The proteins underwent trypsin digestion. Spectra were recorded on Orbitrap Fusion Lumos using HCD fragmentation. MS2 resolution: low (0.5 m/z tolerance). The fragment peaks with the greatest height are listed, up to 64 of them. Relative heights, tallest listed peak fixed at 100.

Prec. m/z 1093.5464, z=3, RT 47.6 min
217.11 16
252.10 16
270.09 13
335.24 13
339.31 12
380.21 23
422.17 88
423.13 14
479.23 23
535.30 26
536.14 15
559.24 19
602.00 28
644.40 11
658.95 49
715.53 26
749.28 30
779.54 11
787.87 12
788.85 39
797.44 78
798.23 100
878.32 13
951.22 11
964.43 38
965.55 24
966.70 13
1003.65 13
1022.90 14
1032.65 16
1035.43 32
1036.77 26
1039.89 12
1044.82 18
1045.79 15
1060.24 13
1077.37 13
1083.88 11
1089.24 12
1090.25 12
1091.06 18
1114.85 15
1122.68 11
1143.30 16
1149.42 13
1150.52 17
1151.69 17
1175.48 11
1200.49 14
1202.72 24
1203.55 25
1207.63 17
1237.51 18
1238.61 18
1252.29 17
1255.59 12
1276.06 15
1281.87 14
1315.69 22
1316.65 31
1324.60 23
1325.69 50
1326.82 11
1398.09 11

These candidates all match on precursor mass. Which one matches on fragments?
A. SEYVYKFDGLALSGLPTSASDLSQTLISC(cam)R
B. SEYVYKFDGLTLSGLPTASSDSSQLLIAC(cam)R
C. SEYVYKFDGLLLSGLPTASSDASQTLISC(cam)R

C, i.e. SEYVYKFDGLLLSGLPTASSDASQTLISC(cam)R. Looking at matched b and y ions, we get 16 for A, 11 for B and 20 for C.

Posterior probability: 0.99
Ion assignments: 422.17: y3, 797.44: y15^2, 964.43: y8, 1035.43: y9, 749.28: y6, 602.00: b10^2, 535.30: y4, 965.55: y8 13C, 1202.72: b10, 380.21: b3, 1324.60: y12, 479.23: b4, 1315.69: b11, 1237.51: y11, 1150.52: y10, 1032.65: b8, 217.11: b2, 423.13: y3 13C, 335.24: y2, 1255.59: y24^2, 1122.68: b21^2